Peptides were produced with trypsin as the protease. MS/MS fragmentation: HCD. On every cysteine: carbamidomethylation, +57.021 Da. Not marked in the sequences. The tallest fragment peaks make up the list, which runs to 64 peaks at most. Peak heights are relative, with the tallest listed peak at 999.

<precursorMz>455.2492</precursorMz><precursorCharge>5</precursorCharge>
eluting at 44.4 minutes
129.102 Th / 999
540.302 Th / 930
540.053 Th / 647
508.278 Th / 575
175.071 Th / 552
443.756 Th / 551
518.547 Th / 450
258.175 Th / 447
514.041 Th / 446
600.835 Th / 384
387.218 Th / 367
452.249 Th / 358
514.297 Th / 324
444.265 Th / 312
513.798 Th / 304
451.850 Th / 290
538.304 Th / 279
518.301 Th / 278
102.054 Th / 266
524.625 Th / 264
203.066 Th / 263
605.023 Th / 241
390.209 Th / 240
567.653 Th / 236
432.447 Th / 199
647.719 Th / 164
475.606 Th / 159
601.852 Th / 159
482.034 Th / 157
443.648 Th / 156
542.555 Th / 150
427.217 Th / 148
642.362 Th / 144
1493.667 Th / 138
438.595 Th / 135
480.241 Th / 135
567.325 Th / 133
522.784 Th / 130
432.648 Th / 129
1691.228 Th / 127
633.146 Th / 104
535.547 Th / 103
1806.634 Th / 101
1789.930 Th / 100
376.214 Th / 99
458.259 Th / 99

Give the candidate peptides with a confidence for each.
1) DSEKLKEEIGKELEELRAR: high, 99%

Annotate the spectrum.
258.18 [y4++], 387.22 [y6++], 443.76 [y7++], 508.28 [y8++], 600.84 [y10++], 438.60 [y11+++], 524.63 [y13+++], 567.33 [y14+++], 647.72 [y16+++], 203.07 [b2], 480.24 [b8++], 175.07 [a2], 451.85 [precursor-NH3^5], 458.26 [int(SEKL)], 102.05 [immonium E]

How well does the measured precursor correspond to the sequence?
Error in ppm: +1.1 (calculated m/z 455.2487).

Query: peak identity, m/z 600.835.
The signal at m/z 600.835 corresponds to y10++, namely the last 10 residues (GKELEELRAR), charge 2+.

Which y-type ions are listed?
y4, y6, y7, y8, y10, y11, y13, y14 and y16.